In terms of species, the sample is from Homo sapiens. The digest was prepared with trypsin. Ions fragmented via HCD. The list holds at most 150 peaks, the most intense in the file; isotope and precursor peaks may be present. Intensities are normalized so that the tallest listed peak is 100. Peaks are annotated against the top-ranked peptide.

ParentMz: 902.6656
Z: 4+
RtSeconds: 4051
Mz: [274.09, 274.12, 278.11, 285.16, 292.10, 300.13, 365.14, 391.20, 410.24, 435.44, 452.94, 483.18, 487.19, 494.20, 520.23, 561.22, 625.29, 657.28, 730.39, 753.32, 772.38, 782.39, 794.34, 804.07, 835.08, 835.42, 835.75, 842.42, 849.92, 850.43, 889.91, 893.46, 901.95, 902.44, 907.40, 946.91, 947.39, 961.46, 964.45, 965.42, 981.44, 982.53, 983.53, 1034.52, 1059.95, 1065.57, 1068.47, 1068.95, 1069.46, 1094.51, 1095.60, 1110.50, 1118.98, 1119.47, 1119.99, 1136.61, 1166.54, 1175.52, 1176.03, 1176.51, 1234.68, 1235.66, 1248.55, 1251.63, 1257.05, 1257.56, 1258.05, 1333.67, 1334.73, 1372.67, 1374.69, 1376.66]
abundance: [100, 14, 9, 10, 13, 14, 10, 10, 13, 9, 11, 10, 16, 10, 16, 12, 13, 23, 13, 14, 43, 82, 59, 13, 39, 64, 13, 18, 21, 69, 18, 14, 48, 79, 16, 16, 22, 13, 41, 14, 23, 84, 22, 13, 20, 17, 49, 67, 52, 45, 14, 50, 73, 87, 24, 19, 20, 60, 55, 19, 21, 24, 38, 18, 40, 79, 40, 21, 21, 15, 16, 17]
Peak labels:
520.23 y4
657.28 y5
794.34 y6
964.45 y8
1248.55 y10
946.91 y16++
1068.47 y18++
1118.98 y19++
1175.52 y20++
1257.05 y21++
300.13 b3
981.44 b9
1094.51 b10
1257.56 b11
1059.95 y18-NH3++
1166.54 y20-H2O++
487.19 b5-NH3
391.20 YNI internal
1176.03 y20++ 13C
Sequence: NNAGFLSYNIYLTGWDESQANHFAVHHDEEK picked at isotope +1, probability 90%
Formula: C161H224N44O52
Calculated monoisotopic mass: 3605.6236 Da
Intensity explained: 32%
Bonds covered: 12 of 30
Protein: NADPH oxidase 2 (CYBB, P04839)
Taxon: Homo sapiens
Neutral mass: 3606.633 Da (M+1 peak)
Stretches of unproven order: N1-A3, G4-N9, G14-W15, D16-N21, H22-F23, A24-V25, D28-K31